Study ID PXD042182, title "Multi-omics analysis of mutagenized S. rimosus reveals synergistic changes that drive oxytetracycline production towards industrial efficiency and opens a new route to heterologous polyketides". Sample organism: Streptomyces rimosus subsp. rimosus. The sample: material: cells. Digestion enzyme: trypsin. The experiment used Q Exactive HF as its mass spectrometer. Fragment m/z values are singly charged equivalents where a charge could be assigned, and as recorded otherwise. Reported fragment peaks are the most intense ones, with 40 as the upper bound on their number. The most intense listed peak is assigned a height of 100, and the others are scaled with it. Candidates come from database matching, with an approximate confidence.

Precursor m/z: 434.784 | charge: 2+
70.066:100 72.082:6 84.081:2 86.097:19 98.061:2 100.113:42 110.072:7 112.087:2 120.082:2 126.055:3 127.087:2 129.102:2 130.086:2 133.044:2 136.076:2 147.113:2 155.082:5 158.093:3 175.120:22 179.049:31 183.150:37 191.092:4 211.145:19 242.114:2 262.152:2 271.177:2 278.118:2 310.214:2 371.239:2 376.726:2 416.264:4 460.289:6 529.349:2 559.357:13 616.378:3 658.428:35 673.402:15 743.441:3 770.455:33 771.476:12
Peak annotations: Imm-P 70.066; a2+ 183.150; y6+ 658.428; y1+ 175.120; Imm-L/I 86.097; b2+ 211.145; y5+ 559.357; y4+ 460.289; Imm-V 72.082; y1-NH3+ 158.093; b3+ 310.214; Imm-R-NH3 112.087; y3-H2O+ 371.239; y2-NH3+ 271.177
Possible peptides: {"PIVVATIR": "98%"}
Modified residues: none
Chemical formula: C40H73N11O10
Bonds covered: 4 of 7
Taxon: Streptomyces rimosus
Measured neutral mass: 867.553 Da
Residues the ladder does not order: P1-I2, A5-I7